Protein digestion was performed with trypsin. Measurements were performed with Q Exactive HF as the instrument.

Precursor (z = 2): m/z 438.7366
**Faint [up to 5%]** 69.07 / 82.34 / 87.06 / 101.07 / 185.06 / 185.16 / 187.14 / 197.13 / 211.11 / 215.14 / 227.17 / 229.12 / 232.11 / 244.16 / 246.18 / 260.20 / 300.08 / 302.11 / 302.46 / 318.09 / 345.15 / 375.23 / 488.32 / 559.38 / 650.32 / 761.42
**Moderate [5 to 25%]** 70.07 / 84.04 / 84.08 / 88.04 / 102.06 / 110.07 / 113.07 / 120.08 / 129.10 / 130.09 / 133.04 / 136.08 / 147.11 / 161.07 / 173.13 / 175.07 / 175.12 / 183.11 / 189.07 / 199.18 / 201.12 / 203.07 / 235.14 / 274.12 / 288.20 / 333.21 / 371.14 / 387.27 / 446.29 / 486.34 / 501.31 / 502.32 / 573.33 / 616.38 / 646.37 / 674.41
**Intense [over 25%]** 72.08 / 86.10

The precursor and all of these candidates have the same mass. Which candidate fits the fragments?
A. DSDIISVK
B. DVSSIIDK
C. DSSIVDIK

A, peptide DSDIISVK.

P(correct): 0.99
Matched peaks: 86.10 is imm L/I, 72.08 is imm V, 129.10 is y1-H2O, 147.11 is y1, 84.08 is imm K-NH3, 175.07 is a2, 333.21 is y3, 130.09 is y1-NH3, 446.29 is y4, 88.04 is a1, 674.41 is y6, 203.07 is b2, 559.38 is y5, 300.08 is b3-H2O, 215.14 is y4-NH3++, 185.06 is b2-H2O, 318.09 is b3, 246.18 is y2